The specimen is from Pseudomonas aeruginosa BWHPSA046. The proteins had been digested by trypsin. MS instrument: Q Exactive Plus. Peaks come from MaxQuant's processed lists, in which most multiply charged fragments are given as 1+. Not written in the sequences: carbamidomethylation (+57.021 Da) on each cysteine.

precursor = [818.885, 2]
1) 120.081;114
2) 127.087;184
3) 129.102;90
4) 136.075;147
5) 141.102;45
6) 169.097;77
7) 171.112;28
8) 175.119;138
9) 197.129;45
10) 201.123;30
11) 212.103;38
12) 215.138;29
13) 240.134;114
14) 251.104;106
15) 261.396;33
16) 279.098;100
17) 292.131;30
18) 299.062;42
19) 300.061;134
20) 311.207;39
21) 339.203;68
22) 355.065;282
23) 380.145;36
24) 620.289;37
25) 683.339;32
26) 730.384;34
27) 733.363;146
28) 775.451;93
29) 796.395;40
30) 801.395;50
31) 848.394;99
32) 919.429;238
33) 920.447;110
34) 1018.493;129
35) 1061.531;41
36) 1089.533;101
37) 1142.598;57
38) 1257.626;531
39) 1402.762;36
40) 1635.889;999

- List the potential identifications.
  DYTPAAVADICGIDR (confidence 99%)

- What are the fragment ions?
  136.075 → imm(Y)
175.119 → y1
240.134 → internal-PAA
251.104 → a2
279.098 → b2
339.203 → internal-PAAV
380.145 → b3
620.289 → y5
733.363 → y6
848.394 → y7
919.429 → y8
1018.493 → y9
1089.533 → y10
1257.626 → y12